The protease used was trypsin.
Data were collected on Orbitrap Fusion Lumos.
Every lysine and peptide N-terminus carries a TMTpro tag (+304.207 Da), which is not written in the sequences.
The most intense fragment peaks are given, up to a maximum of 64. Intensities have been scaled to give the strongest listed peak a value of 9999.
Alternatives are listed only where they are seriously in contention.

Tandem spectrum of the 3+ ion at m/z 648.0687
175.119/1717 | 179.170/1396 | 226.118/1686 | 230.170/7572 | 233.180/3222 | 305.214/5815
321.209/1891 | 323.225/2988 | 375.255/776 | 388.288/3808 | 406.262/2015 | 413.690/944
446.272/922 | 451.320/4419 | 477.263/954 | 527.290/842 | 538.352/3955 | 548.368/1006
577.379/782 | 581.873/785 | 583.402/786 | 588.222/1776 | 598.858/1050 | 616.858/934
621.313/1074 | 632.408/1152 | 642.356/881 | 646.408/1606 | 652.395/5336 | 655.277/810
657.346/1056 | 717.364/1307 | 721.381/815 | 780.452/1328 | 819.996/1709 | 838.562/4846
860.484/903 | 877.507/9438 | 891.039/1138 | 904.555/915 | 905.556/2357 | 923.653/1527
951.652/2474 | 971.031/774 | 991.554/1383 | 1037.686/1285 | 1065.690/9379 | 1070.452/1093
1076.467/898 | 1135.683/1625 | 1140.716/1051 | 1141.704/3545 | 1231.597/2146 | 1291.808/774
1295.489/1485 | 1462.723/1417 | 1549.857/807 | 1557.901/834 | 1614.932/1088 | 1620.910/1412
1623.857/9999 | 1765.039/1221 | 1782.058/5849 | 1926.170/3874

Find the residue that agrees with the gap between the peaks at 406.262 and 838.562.
Gap 432.300: lysine (K) with a TMTpro tag, residue mass 432.302.

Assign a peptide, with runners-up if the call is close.
TKLNPQNSK [very high]

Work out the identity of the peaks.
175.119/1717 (?) | 179.170/1396 (?) | 226.118/1686 (?) | 230.170/7572 (?) | 233.180/3222 (?) | 305.214/5815 (whole tag)
321.209/1891 (?) | 323.225/2988 (?) | 375.255/776 (?) | 388.288/3808 (?) | 406.262/2015 (b1) | 413.690/944 (?)
446.272/922 (?) | 451.320/4419 (y1) | 477.263/954 (?) | 527.290/842 (?) | 538.352/3955 (y2) | 548.368/1006 (?)
577.379/782 (?) | 581.873/785 (b5²⁺) | 583.402/786 (?) | 588.222/1776 (?) | 598.858/1050 (?) | 616.858/934 (?)
621.313/1074 (?) | 632.408/1152 (?) | 642.356/881 (?) | 646.408/1606 (?) | 652.395/5336 (y3) | 655.277/810 (?)
657.346/1056 (?) | 717.364/1307 (?) | 721.381/815 (?) | 780.452/1328 (y4) | 819.996/1709 (?) | 838.562/4846 (b2)
860.484/903 (y5-NH3) | 877.507/9438 (y5) | 891.039/1138 (?) | 904.555/915 (?) | 905.556/2357 (?) | 923.653/1527 (a3)
951.652/2474 (b3) | 971.031/774 (?) | 991.554/1383 (y6) | 1037.686/1285 (?) | 1065.690/9379 (b4) | 1070.452/1093 (?)
1076.467/898 (?) | 1135.683/1625 (?) | 1140.716/1051 (?) | 1141.704/3545 (?) | 1231.597/2146 (?) | 1291.808/774 (?)
1295.489/1485 (?) | 1462.723/1417 (?) | 1549.857/807 (?) | 1557.901/834 (?) | 1614.932/1088 (?) | 1620.910/1412 (?)
1623.857/9999 (?) | 1765.039/1221 (?) | 1782.058/5849 (?) | 1926.170/3874 (?)

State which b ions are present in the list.
b1, b2, b3, b4 and b5.